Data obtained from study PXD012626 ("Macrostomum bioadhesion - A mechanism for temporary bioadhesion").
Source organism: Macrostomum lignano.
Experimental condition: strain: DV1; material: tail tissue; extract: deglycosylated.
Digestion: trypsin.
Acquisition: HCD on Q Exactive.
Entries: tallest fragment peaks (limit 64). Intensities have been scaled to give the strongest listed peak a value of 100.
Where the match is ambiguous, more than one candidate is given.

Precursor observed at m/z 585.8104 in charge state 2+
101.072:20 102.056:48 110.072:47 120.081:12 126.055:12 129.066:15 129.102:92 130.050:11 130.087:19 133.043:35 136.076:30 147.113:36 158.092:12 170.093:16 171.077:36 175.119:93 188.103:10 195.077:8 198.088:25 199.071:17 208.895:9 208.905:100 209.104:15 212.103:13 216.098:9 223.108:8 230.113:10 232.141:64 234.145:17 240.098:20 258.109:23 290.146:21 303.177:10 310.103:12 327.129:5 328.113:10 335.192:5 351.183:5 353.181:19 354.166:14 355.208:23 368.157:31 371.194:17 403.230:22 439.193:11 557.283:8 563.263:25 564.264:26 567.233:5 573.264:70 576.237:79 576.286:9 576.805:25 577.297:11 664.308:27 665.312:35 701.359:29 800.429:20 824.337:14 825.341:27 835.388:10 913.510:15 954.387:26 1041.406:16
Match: QELVKPEDGR
Reliability: 0.99
Formula: C49H83N15O18
Calculated monoisotopic mass: 1169.6041 Da
Mass error: +1.9 ppm
Intensity explained: 33%
Bond coverage: 6 of 9
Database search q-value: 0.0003
Neutral mass: 1169.606 Da
Order not fixed by the main ion series: Q1-E2, P6-D8
Labelled peaks:
175.12,y1 +R
232.14,y2 +G
573.26,y5 +PED
701.36,y6 +K
351.18,y6++
800.43,y7 +V
913.51,y8 +L
258.11,b2 +QE
371.19,b3 +L
158.09,y1-NH3
240.10,b2-H2O
353.18,b3-H2O
354.17,b3-NH3
101.07,a1
230.11,a2
576.81,precursor-H2O++
577.30,precursor-NH3++
102.06,imm E
Another precursor seems to contribute: QSEC[Carbamidomethyl]TC[Carbamidomethyl]LDR/2 at m/z 584.74, with b2 216.10, y2 290.15, y3 403.23, y4 563.26, y5 664.31, y6 824.34